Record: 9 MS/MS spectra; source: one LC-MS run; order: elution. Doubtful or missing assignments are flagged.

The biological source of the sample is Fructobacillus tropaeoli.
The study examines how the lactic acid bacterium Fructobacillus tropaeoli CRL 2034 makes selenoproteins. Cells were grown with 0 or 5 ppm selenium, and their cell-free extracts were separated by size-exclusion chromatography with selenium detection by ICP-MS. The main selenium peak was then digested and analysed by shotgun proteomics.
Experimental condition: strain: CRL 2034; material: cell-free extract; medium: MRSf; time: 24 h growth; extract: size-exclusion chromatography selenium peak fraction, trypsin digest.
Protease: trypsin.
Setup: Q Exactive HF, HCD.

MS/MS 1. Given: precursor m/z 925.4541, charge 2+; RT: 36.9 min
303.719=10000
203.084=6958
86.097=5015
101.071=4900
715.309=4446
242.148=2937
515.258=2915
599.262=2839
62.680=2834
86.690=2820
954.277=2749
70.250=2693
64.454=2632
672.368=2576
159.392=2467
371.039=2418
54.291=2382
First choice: MALQAQTTGQM[+15.9949]PTQAQK via the M+1 peak
Est. probability: 60%
Runners-up: none
Peak assignments:
86.10: Imm-L/I
101.07: Imm-Q
203.08: b2
515.26: b5
672.37: y6

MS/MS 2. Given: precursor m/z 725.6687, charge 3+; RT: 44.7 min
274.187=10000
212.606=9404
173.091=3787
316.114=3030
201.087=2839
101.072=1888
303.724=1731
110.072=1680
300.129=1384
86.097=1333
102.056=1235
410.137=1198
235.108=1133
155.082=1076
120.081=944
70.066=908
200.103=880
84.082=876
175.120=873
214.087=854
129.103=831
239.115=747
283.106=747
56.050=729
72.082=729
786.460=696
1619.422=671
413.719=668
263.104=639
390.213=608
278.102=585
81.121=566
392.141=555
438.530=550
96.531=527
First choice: AEDFM[+15.9949]AQQAENHGQLVDVR via the M+1 peak
Est. probability: 75%
Runners-up: none
Peak assignments:
72.08: Imm-V
86.10: Imm-L/I
101.07: Imm-Q
102.06: Imm-E
110.07: Imm-H
120.08: Imm-F
173.09: a2
175.12: y1
200.10: internal AQ
201.09: b2
235.11: internal DF-CO
263.10: internal DF
274.19: y2
316.11: b3
410.14: internal DFM[+15.9949]

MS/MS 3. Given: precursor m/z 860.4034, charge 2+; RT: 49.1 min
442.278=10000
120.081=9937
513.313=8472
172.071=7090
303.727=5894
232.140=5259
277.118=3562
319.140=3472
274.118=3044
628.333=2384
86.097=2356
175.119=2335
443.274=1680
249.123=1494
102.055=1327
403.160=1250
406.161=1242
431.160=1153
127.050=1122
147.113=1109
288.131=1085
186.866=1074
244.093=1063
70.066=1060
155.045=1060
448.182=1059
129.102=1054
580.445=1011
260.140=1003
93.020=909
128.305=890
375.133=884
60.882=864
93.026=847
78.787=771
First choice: GNFEENEGTIDAPIGR via the M+1 peak
Est. probability: 99%
Runners-up: none
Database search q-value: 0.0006
Peak assignments:
70.07: Imm-P
86.10: Imm-L/I
102.06: Imm-E
120.08: Imm-F
155.05: b2-NH3
172.07: b2
175.12: y1
232.14: y2
244.09: internal EN
249.12: internal FE-CO
277.12: internal FE
319.14: b3
406.16: internal FEE
431.16: b4-NH3
442.28: y4
448.18: b4
513.31: y5

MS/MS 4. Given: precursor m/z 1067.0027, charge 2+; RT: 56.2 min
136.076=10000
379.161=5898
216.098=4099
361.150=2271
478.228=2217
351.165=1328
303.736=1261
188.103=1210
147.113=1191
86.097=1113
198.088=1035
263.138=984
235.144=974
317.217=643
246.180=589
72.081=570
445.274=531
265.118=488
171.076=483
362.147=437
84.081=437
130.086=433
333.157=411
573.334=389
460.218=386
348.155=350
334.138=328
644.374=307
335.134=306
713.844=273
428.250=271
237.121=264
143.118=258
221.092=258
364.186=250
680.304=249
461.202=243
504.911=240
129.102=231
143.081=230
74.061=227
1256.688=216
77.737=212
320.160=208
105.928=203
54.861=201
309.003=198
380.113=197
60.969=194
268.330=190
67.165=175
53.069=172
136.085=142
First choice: NTYVYGIEGNFDDAQQAVK via the M+1 peak
Est. probability: 99%
Runners-up: none
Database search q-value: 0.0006
Peak assignments:
72.08: Imm-V
74.06: Imm-T
84.08: Imm-K-NH3
86.10: Imm-L/I
129.10: y1-H2O
130.09: y1-NH3
136.08: Imm-Y
147.11: y1
188.10: a2
198.09: b2-H2O
216.10: b2
221.09: internal YG
235.14: internal YV-CO
237.12: internal TY-CO
246.18: y2
263.14: internal YV
265.12: internal TY
317.22: y3
320.16: internal VYG
351.17: a3
361.15: b3-H2O
364.19: internal TYV
379.16: b3
428.25: y4-NH3
445.27: y4
460.22: b4-H2O
461.20: b4-NH3
478.23: b4
573.33: y5
644.37: y6
680.30: b6-H2O

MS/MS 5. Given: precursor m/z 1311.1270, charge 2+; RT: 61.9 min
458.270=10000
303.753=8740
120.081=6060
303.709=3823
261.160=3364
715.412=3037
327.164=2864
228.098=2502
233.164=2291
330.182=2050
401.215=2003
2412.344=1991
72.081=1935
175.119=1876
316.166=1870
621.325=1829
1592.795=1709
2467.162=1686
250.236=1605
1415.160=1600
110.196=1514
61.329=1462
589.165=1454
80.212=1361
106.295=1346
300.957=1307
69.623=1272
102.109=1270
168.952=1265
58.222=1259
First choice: FLSASVVATDTTTDFEGQEYPSVR via the M+1 peak
Est. probability: 60%
Runners-up: none
Peak assignments:
72.08: Imm-V
120.08: Imm-F
175.12: y1
233.16: a2
261.16: b2
330.18: b3-H2O
401.22: b4-H2O
458.27: y4
621.33: y5

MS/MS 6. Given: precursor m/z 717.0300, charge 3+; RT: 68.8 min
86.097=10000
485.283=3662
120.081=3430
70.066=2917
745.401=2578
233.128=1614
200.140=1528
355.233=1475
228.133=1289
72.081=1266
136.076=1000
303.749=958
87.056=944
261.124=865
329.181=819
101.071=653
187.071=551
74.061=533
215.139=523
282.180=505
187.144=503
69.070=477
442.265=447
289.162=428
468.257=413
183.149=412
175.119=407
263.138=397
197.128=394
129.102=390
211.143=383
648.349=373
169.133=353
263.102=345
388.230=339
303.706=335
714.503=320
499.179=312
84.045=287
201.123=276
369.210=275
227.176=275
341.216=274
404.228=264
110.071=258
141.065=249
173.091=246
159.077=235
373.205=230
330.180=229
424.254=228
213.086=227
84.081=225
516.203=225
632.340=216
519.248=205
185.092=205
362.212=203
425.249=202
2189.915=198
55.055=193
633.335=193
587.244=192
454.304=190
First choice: ADSNQALTINIFDPYPVGGR via the M+1 peak
Est. probability: 90%
Runners-up: none
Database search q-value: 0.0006
Peak assignments:
70.07: Imm-P
72.08: Imm-V
74.06: Imm-T
84.05: Imm-Q-NH3
86.10: Imm-L/I
87.06: Imm-N
101.07: Imm-Q
120.08: Imm-F
136.08: Imm-Y
159.08: a2
169.13: internal PV-CO
175.12: y1
185.09: internal DP-CO
187.07: b2
187.14: internal LT-CO
197.13: internal PV
200.14: internal IN-CO
213.09: internal DP
215.14: internal LT
228.13: internal IN
233.13: internal PY-CO
261.12: internal PY
263.10: internal FD
289.16: y3
329.18: internal TIN
341.22: internal INI
373.21: y7²⁺
388.23: y4
442.27: internal LTIN
468.26: y5-NH3
485.28: y5
499.18: b5-NH3
516.20: b5
587.24: b6
648.35: y6
745.40: y7

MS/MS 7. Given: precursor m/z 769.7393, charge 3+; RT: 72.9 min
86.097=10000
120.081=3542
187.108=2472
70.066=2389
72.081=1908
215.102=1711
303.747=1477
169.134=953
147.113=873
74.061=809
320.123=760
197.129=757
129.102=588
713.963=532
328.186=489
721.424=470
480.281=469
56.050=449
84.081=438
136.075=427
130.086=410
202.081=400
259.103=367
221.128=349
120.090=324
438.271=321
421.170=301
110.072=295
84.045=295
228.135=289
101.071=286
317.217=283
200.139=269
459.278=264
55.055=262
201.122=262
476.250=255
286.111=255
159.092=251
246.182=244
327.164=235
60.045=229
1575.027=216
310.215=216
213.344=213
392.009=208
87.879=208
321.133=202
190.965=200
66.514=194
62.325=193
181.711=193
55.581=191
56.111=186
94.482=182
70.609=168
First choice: DVINGNTAATFGDLPVLQYAVK via the M+1 peak
Est. probability: 85%
Runners-up: none
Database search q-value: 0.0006
Peak assignments:
70.07: Imm-P
72.08: Imm-V
74.06: y1²⁺
84.05: Imm-Q-NH3
84.08: Imm-K-NH3
86.10: Imm-L/I
101.07: Imm-Q
120.08: Imm-F
129.10: y1-H2O
130.09: y1-NH3
136.08: Imm-Y
147.11: y1
169.13: internal PV-CO
187.11: a2
197.13: internal PV
200.14: internal IN-CO
215.10: b2
228.14: internal IN
246.18: y2
310.22: internal LPV
317.22: y3
320.12: internal FGD
328.19: b3
421.17: internal TFGD
438.27: internal PVLQ
459.28: y8²⁺
476.25: internal LQYA
480.28: y4
721.42: y6

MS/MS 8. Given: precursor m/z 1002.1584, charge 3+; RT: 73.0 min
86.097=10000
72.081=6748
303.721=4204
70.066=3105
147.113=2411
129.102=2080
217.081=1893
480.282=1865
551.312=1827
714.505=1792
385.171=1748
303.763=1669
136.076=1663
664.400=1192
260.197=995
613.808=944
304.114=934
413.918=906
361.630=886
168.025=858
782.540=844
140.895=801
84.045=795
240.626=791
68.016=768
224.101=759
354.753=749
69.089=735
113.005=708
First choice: TDSVNGMKEDSELVDSAADYLVIAGYIK via the M+1 peak
Est. probability: 85%
Runners-up: none
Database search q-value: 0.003
Peak assignments:
72.08: Imm-V
84.05: Imm-E-H2O
86.10: Imm-L/I
129.10: y1-H2O
136.08: Imm-Y
147.11: y1
217.08: b2
260.20: y2
304.11: b3
385.17: b4-H2O
480.28: y4
551.31: y5
664.40: y6

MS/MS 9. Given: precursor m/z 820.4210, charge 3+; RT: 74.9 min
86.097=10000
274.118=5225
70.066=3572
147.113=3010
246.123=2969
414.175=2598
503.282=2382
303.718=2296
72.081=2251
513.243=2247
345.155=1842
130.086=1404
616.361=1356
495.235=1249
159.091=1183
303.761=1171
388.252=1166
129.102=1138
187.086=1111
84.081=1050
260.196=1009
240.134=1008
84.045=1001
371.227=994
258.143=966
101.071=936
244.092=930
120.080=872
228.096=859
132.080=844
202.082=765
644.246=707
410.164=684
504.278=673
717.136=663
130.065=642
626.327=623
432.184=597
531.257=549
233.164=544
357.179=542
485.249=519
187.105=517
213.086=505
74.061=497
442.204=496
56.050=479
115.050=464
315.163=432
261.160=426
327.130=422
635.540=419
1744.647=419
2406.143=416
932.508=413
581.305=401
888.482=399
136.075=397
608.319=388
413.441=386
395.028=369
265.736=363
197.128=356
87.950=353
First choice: SWASVLPDGGTTDQISNLIDQIK via the M+1 peak
Est. probability: 90%
Runners-up: none
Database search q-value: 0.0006
Peak assignments:
70.07: Imm-P
72.08: Imm-V
74.06: y1²⁺
84.05: Imm-Q-NH3
84.08: Imm-K-NH3
86.10: Imm-L/I
101.07: Imm-Q
115.05: internal GG
129.10: y1-H2O
130.09: y1-NH3
147.11: y1
159.09: Imm-W
187.11: internal SV
202.08: internal SN
213.09: internal PD
240.13: internal ASV-H2O
244.09: internal DQ
246.12: a2
258.14: internal ASV
260.20: y2
274.12: b2
315.16: internal ISN
327.13: internal PDGG
345.16: b3
371.23: y3-NH3
388.25: y3
414.18: b4-H2O
432.18: b4
503.28: y4
513.24: b5-H2O
531.26: b5
616.36: y5
626.33: b6-H2O